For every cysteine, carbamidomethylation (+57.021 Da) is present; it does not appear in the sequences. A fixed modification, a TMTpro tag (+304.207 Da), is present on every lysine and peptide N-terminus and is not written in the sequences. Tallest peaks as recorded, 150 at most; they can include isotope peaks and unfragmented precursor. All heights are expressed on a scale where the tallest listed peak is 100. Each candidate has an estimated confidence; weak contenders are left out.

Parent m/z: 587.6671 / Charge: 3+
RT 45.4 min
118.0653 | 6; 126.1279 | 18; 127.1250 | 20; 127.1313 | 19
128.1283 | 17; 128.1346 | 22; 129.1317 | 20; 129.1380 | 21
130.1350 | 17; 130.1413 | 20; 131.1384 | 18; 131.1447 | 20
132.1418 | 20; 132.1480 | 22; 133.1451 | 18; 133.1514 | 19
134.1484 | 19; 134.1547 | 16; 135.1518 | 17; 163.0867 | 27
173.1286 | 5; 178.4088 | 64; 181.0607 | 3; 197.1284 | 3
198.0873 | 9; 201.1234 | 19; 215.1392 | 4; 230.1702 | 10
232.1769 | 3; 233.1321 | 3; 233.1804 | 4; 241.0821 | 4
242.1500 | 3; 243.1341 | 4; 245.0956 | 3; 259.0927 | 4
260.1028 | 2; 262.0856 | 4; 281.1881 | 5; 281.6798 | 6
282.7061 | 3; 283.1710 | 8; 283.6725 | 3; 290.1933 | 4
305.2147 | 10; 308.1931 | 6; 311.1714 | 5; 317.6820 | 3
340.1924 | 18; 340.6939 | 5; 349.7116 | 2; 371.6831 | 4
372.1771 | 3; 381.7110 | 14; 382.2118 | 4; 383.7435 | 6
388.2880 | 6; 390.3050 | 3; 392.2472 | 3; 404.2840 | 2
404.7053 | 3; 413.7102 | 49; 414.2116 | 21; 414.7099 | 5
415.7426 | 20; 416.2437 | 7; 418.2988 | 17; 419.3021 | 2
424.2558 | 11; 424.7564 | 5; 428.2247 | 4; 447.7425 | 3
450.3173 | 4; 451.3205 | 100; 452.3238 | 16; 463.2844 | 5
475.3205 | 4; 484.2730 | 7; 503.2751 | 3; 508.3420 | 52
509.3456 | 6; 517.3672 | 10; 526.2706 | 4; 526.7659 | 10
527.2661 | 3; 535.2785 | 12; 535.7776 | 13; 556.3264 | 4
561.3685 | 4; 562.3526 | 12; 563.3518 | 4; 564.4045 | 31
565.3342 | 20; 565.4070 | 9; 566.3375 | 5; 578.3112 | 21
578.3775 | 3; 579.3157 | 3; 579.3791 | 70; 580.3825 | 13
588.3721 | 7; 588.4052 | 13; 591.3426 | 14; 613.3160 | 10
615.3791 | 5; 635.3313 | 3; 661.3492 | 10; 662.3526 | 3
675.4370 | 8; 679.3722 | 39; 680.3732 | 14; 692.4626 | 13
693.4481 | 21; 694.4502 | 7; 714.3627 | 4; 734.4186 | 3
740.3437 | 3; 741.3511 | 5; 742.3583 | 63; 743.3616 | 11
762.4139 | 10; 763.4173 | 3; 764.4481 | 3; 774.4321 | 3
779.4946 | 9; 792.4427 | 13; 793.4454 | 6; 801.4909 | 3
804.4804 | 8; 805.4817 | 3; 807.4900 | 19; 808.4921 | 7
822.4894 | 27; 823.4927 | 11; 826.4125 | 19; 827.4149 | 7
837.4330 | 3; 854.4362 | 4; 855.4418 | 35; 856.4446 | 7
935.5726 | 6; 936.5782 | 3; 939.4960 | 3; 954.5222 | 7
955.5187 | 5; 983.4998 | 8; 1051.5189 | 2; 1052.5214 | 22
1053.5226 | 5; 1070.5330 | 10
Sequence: IM(+15.99)NM(+15.99)IEEIK
Certainty: confident, 99%
Mods: oxidation on M2 and oxidation on M4; Formula: C64[13C]14H135N13[15N]4O23S2; Precursor error: +4.8 ppm; Backbone bonds with an ion: 8 of 8; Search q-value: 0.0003; Observed mass: 1759.979 Da; Order not fixed by the main ion series: none
Peak identities: 451.3205 is y1, 564.4045 is y2, 282.7061 is y2^2, 693.4481 is y3, 822.4894 is y4, 935.5726 is y5, 418.2988 is b1, 565.3342 is b2, 679.3722 is b3, 826.4125 is b4, 939.4960 is b5, 675.4370 is y3-18, 804.4804 is y4-18, 615.3791 is b3-64, 762.4139 is b4-64, 1051.5189 is b6-17, 390.3050 is a1, 372.1771 is int(IEE), 305.2147 is cleaved tag, 126.1279 is tag reporter, 127.1250 is tag reporter, 127.1313 is tag reporter, 128.1283 is tag reporter, 128.1346 is tag reporter, 129.1317 is tag reporter, 129.1380 is tag reporter, 130.1350 is tag reporter, 130.1413 is tag reporter, 131.1384 is tag reporter, 131.1447 is tag reporter, 132.1418 is tag reporter, 132.1480 is tag reporter, 133.1451 is tag reporter, 133.1514 is tag reporter, 134.1484 is tag reporter, 134.1547 is tag reporter, 135.1518 is tag reporter, 419.3021 is b1 iso1, 452.3238 is y1 iso1, 565.4070 is y2 iso1, 566.3375 is b2 iso1, 680.3732 is b3 iso1, 694.4502 is y3 iso1, 763.4173 is b4-64 iso1, 805.4817 is y4-18 iso1, 823.4927 is y4 iso1, 827.4149 is b4 iso1, 936.5782 is y5 iso1

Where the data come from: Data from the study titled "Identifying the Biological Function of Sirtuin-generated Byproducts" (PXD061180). Biological source: Homo sapiens. enzyme=trypsin. Measured on Orbitrap Fusion Lumos (HCD).